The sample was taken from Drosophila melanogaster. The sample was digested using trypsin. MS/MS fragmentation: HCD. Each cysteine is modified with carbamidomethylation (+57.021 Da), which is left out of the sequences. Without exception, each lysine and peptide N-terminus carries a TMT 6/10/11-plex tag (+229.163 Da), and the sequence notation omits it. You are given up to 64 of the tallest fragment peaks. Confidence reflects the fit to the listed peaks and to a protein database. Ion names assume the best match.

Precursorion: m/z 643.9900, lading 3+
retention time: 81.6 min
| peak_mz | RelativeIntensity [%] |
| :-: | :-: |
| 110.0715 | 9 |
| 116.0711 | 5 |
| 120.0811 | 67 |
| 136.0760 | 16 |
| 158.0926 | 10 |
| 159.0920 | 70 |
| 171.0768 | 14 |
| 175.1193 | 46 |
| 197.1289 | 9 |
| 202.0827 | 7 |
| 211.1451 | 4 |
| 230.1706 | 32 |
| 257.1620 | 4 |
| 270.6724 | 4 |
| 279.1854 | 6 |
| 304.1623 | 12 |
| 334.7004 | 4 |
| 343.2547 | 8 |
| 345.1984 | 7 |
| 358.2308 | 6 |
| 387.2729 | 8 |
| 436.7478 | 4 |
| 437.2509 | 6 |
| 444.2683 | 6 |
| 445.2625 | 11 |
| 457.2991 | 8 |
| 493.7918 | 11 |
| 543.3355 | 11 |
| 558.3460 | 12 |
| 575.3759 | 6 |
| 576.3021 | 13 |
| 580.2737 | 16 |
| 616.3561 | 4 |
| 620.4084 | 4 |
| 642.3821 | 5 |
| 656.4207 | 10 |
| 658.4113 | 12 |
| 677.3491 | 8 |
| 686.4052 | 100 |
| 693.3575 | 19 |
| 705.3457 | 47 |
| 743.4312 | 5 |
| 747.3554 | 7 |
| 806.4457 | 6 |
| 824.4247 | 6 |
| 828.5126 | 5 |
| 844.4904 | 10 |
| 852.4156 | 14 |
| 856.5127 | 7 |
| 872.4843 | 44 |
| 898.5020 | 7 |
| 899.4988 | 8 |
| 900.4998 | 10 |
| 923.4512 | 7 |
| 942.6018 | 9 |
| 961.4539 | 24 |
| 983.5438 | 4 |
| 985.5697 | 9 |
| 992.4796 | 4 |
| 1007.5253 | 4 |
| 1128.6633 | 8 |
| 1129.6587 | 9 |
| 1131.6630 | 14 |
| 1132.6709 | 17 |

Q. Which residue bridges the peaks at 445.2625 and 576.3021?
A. Observed difference: 131.0396. Matching residue: methionine (M). Residue mass: 131.0405.

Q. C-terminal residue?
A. Arginine, R.

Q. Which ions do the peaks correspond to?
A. {"120.0811": "imm. F", "158.0926": "y(1)-NH3", "175.1193": "y(1)", "230.1706": "intact tag", "304.1623": "y(2)", "358.2308": "b(1)", "445.2625": "b(2)", "576.3021": "b(3)", "580.2737": "y(4)", "677.3491": "a(4)", "693.3575": "y(5)", "705.3457": "b(4)", "806.4457": "y(6)", "824.4247": "a(5)", "852.4156": "b(5)", "923.4512": "b(6)", "992.4796": "b(7)-H2O", "1007.5253": "y(8)"}

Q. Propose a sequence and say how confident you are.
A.
1) QSMEFASNLLFEER | near certain

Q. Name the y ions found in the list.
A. y1, y2, y4, y5, y6 and y8.